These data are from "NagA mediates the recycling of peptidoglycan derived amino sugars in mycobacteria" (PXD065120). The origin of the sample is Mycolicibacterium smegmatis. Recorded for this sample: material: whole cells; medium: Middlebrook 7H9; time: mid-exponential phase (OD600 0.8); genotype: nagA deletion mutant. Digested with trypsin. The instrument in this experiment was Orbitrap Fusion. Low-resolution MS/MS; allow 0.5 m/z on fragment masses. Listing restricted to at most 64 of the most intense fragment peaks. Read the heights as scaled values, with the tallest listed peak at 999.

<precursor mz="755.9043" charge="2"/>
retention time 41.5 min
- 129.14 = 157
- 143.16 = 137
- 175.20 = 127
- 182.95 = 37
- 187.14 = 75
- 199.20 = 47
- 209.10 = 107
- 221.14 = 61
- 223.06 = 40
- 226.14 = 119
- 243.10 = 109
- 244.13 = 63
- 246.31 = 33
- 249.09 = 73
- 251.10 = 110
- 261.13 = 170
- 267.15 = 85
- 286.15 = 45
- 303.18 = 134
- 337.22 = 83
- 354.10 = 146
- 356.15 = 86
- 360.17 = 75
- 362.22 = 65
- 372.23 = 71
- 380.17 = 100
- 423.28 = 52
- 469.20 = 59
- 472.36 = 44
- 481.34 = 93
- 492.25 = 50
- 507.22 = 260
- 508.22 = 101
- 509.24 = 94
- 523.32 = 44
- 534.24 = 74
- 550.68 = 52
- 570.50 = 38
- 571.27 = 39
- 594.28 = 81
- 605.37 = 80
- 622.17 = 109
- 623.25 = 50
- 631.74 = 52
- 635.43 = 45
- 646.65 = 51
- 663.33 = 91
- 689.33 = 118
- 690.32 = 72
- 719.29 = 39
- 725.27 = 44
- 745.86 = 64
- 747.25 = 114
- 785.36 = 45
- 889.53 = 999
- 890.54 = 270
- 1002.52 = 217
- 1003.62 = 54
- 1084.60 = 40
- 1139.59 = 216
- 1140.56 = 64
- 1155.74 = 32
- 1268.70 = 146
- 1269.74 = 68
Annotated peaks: y1 at 175.20; b2-NH3 at 226.14; b2 at 243.10; b3-H2O at 354.10; b6²⁺ at 360.17; b3 at 372.23; b4-NH3 at 492.25; b4 at 509.24; y4 at 534.24; y9²⁺ at 570.50; a5 at 594.28; b5-NH3 at 605.37; b5 at 622.17; b5 M+1 at 623.25; y5 at 663.33; b6 at 719.29; y7 at 889.53; y7 M+1 at 890.54; y8 at 1002.52; y8 M+1 at 1003.62; y9 at 1139.59; y9 M+1 at 1140.56; y10 at 1268.70; y10 M+1 at 1269.74
Best hit: NKEHLPEELVFR 99%
Formula: C68H107N19O20
Calculated mass: 1509.7940 Da
Mass error: +0.0 ppm
Share of listed intensity explained: 52%
Bond coverage: 8 of 11
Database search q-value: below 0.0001
Stretches of unproven order: N1-K2, L9-F11